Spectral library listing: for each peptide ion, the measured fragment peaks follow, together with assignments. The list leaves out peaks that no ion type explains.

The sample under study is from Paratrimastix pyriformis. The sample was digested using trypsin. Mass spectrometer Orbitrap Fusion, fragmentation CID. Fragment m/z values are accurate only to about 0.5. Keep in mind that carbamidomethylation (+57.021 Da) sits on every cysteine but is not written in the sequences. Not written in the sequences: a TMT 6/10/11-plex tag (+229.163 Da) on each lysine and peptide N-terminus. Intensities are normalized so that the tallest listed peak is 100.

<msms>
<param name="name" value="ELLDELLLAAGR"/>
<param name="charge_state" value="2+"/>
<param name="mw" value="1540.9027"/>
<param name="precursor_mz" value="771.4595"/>
<masses>303.23 359.27 472.21 592.52 700.41 701.60 762.43 801.58 829.33 842.54 843.69 942.48 957.44 1055.76 1070.78 1168.85 1183.79 1184.98 1239.96 1310.74</masses>
<heights>6.8 23.4 10.8 6.7 100.0 7.2 56.7 7.9 37.8 88.6 7.4 27.0 18.3 45.8 17.9 15.3 39.9 8.4 6.8 8.3</heights>
<assignment>"y3" "b1" "b2" "y11++" "b4" "b4 iso1" "precursor-H2O++" "a5" "b5" "y8" "y8 iso1" "b6" "y9" "b7" "y10" "b8" "y11" "y11 iso1" "b9" "b10"</assignment>
</msms>
How sure: confident, 99%